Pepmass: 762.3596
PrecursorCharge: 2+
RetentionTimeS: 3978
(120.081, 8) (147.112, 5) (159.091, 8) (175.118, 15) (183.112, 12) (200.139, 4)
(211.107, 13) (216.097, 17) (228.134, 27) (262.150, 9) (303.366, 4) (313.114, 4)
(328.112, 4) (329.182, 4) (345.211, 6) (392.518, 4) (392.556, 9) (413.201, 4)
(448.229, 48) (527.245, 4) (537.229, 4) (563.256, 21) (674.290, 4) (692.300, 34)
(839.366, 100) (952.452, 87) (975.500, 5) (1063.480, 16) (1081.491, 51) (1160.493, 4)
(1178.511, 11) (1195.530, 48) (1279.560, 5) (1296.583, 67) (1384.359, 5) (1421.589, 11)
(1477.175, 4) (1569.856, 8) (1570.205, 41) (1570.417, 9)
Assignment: LNTNELFEDWSR
ID confidence: 99%
Not ruled out: -
Mods: none
Monoisotopic mass: 1522.7052 Da
Precursor mass error: -0.4 ppm
Intensity explained: 80%
Backbone bonds with an ion: 10 of 11
Order not shown by the fragments: L1-N2
Assigned peaks:
- imm. F, 120.081
- imm. W, 159.091
- y1+, 175.118
- a2+, 200.139
- b2-NH3+, 211.107
- internal NT, 216.097
- b2+, 228.134
- y2+, 262.150
- b3+, 329.182
- y3+, 448.229
- y4+, 563.256
- y5-H2O+, 674.290
- y5+, 692.300
- y6+, 839.366
- y7+, 952.452
- y8-H2O+, 1063.480
- y8+, 1081.491
- y9-NH3+, 1178.511
- y9+, 1195.530
- y10-NH3+, 1279.560
- y10+, 1296.583

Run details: Biological source: Schistosoma mansoni. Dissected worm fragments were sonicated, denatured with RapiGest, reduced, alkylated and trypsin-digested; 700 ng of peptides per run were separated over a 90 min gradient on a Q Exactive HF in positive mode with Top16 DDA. Recorded for this sample: material: esophageal fragment of adult worm; time: adult, 45 days after mouse infection. The protein sample was treated with trypsin for digestion. Mass spectrometer: Q Exactive HF.